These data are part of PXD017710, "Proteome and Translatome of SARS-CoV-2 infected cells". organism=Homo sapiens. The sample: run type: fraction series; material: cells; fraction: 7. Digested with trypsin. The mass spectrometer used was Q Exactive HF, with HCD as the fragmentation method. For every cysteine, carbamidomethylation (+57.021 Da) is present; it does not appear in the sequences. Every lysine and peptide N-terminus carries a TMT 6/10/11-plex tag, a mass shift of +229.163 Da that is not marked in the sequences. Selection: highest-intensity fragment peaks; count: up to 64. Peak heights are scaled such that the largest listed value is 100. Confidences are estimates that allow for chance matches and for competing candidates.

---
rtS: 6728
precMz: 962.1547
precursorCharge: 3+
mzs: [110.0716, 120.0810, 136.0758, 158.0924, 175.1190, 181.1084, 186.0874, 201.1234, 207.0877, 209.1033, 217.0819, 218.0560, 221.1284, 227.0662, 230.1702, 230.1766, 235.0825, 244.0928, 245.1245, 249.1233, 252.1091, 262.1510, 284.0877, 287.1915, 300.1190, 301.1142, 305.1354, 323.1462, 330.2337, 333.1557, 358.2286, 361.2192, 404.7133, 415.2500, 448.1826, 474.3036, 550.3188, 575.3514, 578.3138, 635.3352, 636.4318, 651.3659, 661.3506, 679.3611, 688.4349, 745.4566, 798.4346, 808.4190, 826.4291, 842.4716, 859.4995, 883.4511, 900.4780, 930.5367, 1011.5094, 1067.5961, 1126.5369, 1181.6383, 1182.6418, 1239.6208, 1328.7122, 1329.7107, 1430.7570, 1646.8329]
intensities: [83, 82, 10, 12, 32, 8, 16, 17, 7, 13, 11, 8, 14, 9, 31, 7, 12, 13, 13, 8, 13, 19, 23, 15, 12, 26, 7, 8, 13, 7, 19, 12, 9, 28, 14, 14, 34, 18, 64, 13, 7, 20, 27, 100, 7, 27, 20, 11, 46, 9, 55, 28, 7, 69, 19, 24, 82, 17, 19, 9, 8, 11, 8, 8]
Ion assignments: y1 +R = 175.1190; y2 +S = 262.1510; y3 +V = 361.2192; y4 +L = 474.3036; y5 +T = 575.3514; y6 +L = 688.4349; y7 +G = 745.4566; y8 +N = 859.4995; y9 +A = 930.5367; y10 +H = 1067.5961; y11 +N = 1181.6383; y12 +F = 1328.7122; b1 +G = 287.1915; b2 +A = 358.2286; b3 +G = 415.2500; b4 +Y = 578.3138; b5 +T = 679.3611; b6 +F = 826.4291; b7 +G = 883.4511; b8 +Q = 1011.5094; b9 +D = 1126.5369; b10 +I = 1239.6208; y1-NH3 = 158.0924; y2-NH3 = 245.1245; y8-NH3 = 842.4716; b5-H2O = 661.3506; b6-H2O = 808.4190; a2 = 330.2337; a4 = 550.3188; a5 = 651.3659; a6 = 798.4346; internal-HA-CO = 181.1084; internal-GQ = 186.0874; internal-IS = 201.1234; internal-HA = 209.1033; internal-SE = 217.0819; internal-TF-CO = 221.1284; internal-QD = 244.0928; internal-TF = 249.1233; internal-NH = 252.1091; internal-GQD = 301.1142; internal-NHA = 323.1462; internal-FGQ = 333.1557; internal-FGQD = 448.1826; immonium H = 110.0716; immonium F = 120.0810; immonium Y = 136.0758; whole tag = 230.1702; y11 isotope = 1182.6418; y12 isotope = 1329.7107
Best hit: GAGYTFGQDISETFNHANGLTLVSR
Confidence: very strong
PTMs: only the fixed ones
Molecular formula: C124[13C]4H195N34[15N]O41
Calculated mass: 2883.4354 Da
Precursor mass error: +2.4 ppm
Backbone bonds with an ion: 22 of 24
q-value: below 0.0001
Stretches of unproven order: S11-T13